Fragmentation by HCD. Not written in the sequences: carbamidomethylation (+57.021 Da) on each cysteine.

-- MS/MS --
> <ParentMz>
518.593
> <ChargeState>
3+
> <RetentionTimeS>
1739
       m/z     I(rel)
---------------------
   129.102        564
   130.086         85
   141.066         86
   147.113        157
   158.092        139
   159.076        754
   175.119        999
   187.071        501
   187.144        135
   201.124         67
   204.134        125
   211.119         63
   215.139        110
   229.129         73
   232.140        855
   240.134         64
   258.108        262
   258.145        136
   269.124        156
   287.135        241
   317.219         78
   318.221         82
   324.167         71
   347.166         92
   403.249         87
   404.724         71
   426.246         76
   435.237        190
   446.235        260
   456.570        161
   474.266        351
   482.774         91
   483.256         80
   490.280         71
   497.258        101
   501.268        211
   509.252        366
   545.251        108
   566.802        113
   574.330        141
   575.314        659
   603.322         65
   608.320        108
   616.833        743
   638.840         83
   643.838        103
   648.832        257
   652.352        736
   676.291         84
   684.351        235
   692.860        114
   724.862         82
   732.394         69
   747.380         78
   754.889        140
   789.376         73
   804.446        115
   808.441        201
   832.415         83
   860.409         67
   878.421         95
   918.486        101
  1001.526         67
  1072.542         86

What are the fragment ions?
y1-NH3: 158.092
a2: 159.076
y1: 175.119
b2: 187.071
y2: 232.140
b3: 258.108
y3: 347.166
y7^2: 404.724
y4: 446.235
y12^3: 456.570
y8-NH3^2: 474.266
y8^2: 482.774
precursor-CH4SO^3: 497.258
y10-NH3^2: 566.802
y5: 574.330
y10^2: 575.314
y11-CH4SO^2: 616.833
y11^2: 648.832
y12-CH4SO^2: 652.352
y12^2: 684.351
y7: 808.441

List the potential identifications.
DAAM(+15.99)NARPHKVDGR, almost certain, 99%